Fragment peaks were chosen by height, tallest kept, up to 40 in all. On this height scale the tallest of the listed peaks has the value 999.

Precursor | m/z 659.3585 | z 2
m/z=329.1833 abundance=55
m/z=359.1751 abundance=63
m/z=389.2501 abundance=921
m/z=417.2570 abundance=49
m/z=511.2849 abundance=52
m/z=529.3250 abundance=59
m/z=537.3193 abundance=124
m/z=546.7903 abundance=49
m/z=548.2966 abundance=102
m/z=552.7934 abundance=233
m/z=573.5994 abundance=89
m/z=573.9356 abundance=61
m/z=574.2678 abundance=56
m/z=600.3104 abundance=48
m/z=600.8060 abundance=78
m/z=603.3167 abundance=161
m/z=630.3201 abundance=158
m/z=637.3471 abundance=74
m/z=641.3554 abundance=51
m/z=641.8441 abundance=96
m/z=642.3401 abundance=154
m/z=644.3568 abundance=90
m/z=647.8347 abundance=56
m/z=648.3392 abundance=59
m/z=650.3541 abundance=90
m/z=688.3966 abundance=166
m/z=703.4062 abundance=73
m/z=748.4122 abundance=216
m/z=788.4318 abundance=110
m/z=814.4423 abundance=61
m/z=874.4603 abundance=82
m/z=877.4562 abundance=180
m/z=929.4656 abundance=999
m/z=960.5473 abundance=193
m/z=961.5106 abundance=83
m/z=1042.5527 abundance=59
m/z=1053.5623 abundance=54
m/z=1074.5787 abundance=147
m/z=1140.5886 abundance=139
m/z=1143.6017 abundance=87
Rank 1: SRLSGELADLTR (firm, 99%)
PTMs: none
Precursor error: -1.8 ppm
Matched intensity: 49%
Cleavages seen: 7 of 11
Assignments:
m/z 929.4656: b9
m/z 389.2501: y3
m/z 688.3966: y6
m/z 630.3201: b6
m/z 1074.5787: y10
m/z 650.3541: precursor-18(2+)
m/z 1143.6017: b11
m/z 874.4603: y8
m/z 814.4423: b8
m/z 1042.5527: b10

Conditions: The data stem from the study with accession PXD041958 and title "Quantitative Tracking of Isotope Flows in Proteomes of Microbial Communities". Conditions of this sample: organism: acid mine drainage microbial community; material: biofilm; time: time point 0; setting: laboratory bioreactor, 40 °C, aerobic. Protease: trypsin. Instrument: LTQ Orbitrap Velos (fragmentation by CID).